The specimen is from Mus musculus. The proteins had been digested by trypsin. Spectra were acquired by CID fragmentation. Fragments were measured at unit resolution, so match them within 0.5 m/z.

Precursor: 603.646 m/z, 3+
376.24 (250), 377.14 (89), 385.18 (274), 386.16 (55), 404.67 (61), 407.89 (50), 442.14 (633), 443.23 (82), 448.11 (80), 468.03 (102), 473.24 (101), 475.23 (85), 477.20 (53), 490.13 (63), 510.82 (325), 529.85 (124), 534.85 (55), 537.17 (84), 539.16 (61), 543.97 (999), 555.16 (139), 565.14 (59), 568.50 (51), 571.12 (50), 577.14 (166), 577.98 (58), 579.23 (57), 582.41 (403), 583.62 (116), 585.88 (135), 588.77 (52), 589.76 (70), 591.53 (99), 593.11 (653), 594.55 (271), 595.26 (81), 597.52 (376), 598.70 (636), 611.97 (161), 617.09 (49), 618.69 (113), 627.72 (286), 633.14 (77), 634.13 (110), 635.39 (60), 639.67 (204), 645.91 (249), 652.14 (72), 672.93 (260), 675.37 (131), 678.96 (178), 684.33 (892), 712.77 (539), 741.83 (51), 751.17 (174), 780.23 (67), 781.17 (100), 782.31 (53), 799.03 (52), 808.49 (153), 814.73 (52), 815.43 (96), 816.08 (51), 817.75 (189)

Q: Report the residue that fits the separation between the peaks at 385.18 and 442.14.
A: The gap comes to 56.96. The residue that fits is glycine (G), residue mass 57.02.

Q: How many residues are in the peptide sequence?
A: The peptide is 15 residues long.

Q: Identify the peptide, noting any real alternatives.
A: (+229.16)-TSFSVGSDDELGPIR
Confidence: 99%

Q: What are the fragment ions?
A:
684.33: y6
442.14: y4
712.77: b12 2+
597.52: precursor-H2O 3+
627.72: b10 2+
385.18: y3
817.75: b14 2+
808.49: b6
555.16: y5
529.85: y10 2+
537.17: a3 or y5-H2O
443.23: y4 isotope
448.11: b7 2+
652.14: b4
565.14: b3
386.16: y3 isotope

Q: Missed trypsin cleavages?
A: No missed cleavages.

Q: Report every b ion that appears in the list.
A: b3, b4, b6, b7, b10, b12 and b14.

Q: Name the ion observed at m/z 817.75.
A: The annotation at m/z 817.75 is b14 2+, which stands for the first 14 residues (TSFSVGSDDELGPI), charge 2+.

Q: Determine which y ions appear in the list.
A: y3, y4, y5, y6 and y10.